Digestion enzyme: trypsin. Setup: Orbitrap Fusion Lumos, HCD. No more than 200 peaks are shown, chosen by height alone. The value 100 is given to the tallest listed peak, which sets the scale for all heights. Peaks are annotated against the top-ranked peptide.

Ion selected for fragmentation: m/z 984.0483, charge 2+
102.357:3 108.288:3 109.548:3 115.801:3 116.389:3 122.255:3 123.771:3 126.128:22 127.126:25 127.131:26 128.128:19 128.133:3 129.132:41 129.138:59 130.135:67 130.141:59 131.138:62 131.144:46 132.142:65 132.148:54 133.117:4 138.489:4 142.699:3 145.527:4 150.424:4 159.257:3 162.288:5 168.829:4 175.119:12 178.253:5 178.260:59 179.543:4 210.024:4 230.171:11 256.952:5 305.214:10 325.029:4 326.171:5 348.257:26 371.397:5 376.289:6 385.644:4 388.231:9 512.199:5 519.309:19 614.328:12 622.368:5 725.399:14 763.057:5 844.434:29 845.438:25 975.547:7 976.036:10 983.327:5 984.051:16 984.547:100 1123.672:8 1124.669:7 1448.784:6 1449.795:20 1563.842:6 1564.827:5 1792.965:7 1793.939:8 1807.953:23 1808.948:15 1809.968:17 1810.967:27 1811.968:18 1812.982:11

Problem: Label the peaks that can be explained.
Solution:
175.12	y1+
388.23	y3+
614.33	y5+
844.43	y7+
1448.78	y10+
519.31	b2+
1123.67	b5+
1792.97	b11+
376.29	a1+
984.05	p++
326.17	int. PEV
305.21	intact tag
126.13	reporter
127.13	reporter
127.13	reporter
128.13	reporter
128.13	reporter
129.13	reporter
129.14	reporter
130.14	reporter
130.14	reporter
131.14	reporter
131.14	reporter
132.14	reporter
132.15	reporter
845.44	y7+ isotope
1124.67	b5+ isotope

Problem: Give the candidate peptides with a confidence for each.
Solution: (+304.21)-VDGK(+304.21)DVMPEVNR, probability 99%

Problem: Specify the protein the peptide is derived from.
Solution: Glucose-6-phosphate isomerase (Gpi, P06745), residues 113 to 124; the same sequence is also encoded elsewhere (other genes: 1).

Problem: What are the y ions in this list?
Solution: y1, y3, y5, y7 and y10.